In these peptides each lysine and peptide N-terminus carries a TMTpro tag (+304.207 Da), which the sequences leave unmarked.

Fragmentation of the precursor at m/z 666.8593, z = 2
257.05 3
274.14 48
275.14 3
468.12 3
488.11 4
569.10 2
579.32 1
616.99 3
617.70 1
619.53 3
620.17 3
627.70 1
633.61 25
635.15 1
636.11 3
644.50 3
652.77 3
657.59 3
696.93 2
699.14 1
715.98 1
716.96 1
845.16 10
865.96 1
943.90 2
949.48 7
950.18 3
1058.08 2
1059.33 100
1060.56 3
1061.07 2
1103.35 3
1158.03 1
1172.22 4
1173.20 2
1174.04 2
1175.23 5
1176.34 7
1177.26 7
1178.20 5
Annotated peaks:
y2	274.14
y4	488.11
y5	616.99
b1	468.12
b4	845.16
b6	1059.33
y2-NH3	257.05
ID: YTFEVDVR (confidence 0.90)
Molecular formula: C55[13C]7H94N12[15N]2O18 | Calculated mass: 1331.7046 Da | Precursor error: -0.4 ppm | Precursor neutral mass: 1331.704 Da

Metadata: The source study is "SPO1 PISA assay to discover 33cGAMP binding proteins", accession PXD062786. The analysed material came from Bacillus phage SPO1. Conditions of this sample: material: phage-infected cell lysate; extract: soluble protein after heat treatment (PISA); multiplexed conditions: buffer control, 3′3′-cGAMP 200 µM, 3′3′-cGG 200 µM; heat gradient 48–58 °C. Protease for the digest: trypsin. MS instrument: Orbitrap Eclipse | fragmentation: CID. MS2 resolution: low (0.5 m/z tolerance).